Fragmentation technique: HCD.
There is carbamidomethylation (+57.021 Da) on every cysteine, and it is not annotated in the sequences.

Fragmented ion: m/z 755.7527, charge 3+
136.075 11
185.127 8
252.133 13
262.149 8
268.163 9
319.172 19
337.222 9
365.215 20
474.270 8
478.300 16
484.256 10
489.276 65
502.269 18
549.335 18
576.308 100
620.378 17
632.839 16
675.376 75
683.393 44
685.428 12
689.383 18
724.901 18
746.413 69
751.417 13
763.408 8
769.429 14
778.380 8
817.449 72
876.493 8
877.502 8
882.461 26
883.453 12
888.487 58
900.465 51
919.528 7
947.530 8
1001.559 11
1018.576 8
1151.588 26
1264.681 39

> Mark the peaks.
262.149 y2
319.172 y3
489.276 y5
576.308 y6
675.376 y7
746.413 y8
817.449 y9
888.487 y10
683.393 y15^2
502.269 b5
769.429 b8
900.465 b9
1151.588 b12
1264.681 b13
484.256 b5-H2O
751.417 b8-H2O
882.461 b9-H2O
474.270 a5
185.127 int(LA)
252.133 int(PPG)
268.163 int(PGL)
365.215 int(PPGL)
478.300 int(PPGLL)
549.335 int(PPGLLA)

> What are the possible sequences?
LLGSMPGLMPPGLLAAAVSGLGSR - 0.99

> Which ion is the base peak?
The ion observed at m/z 576.308 is y6. It represents the last 6 residues (SGLGSR), charge 1+.

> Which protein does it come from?
Interferon regulatory factor 2-binding protein 1 (IRF2BP1, Q8IU81), residues 154 to 177.

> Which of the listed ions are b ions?
b5, b8, b9, b12 and b13.

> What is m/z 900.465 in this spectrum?
Ion b9 is the peak at m/z 900.465: the first 9 residues (LLGSMPGLM), charge 1+.